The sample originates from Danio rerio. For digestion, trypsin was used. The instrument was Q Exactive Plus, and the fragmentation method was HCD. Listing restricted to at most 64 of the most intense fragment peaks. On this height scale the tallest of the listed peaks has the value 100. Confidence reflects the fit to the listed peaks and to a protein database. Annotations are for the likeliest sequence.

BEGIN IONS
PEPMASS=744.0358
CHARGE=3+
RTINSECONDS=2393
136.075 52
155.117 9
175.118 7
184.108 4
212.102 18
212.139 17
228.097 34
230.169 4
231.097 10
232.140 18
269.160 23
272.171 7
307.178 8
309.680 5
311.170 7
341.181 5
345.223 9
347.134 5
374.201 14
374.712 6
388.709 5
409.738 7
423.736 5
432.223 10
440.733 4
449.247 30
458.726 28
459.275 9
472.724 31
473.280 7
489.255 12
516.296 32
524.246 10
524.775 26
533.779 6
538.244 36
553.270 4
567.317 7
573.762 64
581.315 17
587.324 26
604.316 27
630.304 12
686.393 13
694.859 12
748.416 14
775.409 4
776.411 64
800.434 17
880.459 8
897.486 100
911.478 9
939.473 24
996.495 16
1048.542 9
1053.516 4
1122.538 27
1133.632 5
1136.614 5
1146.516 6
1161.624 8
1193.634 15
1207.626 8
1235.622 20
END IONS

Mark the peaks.
| m/z | ion |
|---|---|
| 175.118 | y1 +R |
| 232.140 | y2 +G |
| 345.223 | y3 +I |
| 473.280 | y4 +Q |
| 587.324 | y5 +N |
| 686.393 | y6 +V |
| 800.434 | y7 +N |
| 897.486 | y8 +P |
| 449.247 | y8^2 |
| 459.275 | b2 +[+229.1629]-TQ |
| 516.296 | b3 +G |
| 776.411 | b5 +PY |
| 939.473 | b6 +Y |
| 996.495 | b7 +G |
| 1053.516 | b8 +G |
| 880.459 | y8-NH3 |
| 440.733 | y8-NH3^2 |
| 1136.614 | y11-H3PO4 |
| 1193.634 | y12-H3PO4 |
| 1122.538 | b9-H3PO4 |
| 1235.622 | b10-H3PO4 |
| 748.416 | a5 |
| 911.478 | a6 |
| 184.108 | int. PN-CO |
| 212.102 | int. PN |
| 311.170 | int. PNV |
| 553.270 | int. PNVNQ |
| 136.075 | Y immonium |
| 230.169 | intact tag |

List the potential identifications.
[+229.1629]-TQGPYYGGS[+79.9663]LPNVNQIGR
Estimated confidence: 0.99
Runners-up: -

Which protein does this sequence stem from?
CREB-regulated transcription coactivator 2 isoform X1 (LOC108179660, A0AC58HI83), residues 68 to 85.

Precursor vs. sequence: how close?
+3.3 ppm, based on a calculated m/z of 744.0334.

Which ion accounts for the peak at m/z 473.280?
Assignment for m/z 473.280: y4, i.e. the last 4 residues (QIGR), charge 1+.